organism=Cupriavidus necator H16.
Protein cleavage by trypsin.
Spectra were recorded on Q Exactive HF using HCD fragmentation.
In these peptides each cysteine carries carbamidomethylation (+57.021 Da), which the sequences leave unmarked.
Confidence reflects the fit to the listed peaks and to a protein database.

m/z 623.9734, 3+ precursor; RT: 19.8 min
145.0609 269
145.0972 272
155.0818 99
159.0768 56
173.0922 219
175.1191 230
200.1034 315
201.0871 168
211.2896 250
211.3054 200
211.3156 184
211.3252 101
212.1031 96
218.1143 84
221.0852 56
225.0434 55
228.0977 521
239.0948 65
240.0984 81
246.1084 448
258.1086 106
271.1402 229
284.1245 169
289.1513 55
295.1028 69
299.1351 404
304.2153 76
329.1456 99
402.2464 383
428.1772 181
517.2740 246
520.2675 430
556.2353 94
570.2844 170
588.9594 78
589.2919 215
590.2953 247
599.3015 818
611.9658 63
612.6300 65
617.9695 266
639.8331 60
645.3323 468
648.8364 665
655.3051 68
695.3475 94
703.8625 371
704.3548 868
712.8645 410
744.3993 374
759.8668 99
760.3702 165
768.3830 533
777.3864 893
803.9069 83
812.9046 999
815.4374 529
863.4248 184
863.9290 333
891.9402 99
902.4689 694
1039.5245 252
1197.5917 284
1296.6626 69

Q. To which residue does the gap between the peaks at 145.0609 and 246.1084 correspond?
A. The two peaks differ by 101.0475; this matches threonine (T), residue mass 101.0477.

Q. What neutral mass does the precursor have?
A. M = (m/z − 1.00728) × 3 = 1868.898 Da.

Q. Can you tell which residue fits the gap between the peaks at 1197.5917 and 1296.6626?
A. Gap of 99.0709 observed, consistent with residue mass 99.0684 for valine (V).

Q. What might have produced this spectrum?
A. SGTAEQVGTHSAVQDVQR
Confidence: high, 99%

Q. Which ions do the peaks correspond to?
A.
m/z 145.0609: b2
m/z 145.0972: int. TA-28
m/z 155.0818: int. TA-18
m/z 159.0768: int. GT
m/z 173.0922: int. TA
m/z 175.1191: y1
m/z 201.0871: int. AE
m/z 218.1143: a3
m/z 228.0977: b3-18
m/z 240.0984: int. EQ-18
m/z 246.1084: b3
m/z 258.1086: int. EQ
m/z 299.1351: b4-18
m/z 329.1456: int. AEQ
m/z 402.2464: y3
m/z 428.1772: b5-18
m/z 517.2740: y4
m/z 520.2675: y9^2
m/z 556.2353: b6-18
m/z 590.2953: y11-18^2
m/z 599.3015: y11^2
m/z 617.9695: precursor-18^3
m/z 639.8331: y12-18^2
m/z 645.3323: y5
m/z 648.8364: y12^2
m/z 655.3051: b7-18
m/z 703.8625: y13-18^2
m/z 704.3548: y13-17^2
m/z 712.8645: y13^2
m/z 744.3993: y6
m/z 768.3830: y14-18^2
m/z 777.3864: y14^2
m/z 803.9069: y15-18^2
m/z 812.9046: y15^2
m/z 815.4374: y7
m/z 863.4248: y16^2
m/z 863.9290: y16^2+i
m/z 891.9402: y17^2
m/z 902.4689: y8
m/z 1039.5245: y9
m/z 1197.5917: y11
m/z 1296.6626: y12

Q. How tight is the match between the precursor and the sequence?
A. The theoretical m/z is 623.9732, which gives an error of +0.4 ppm.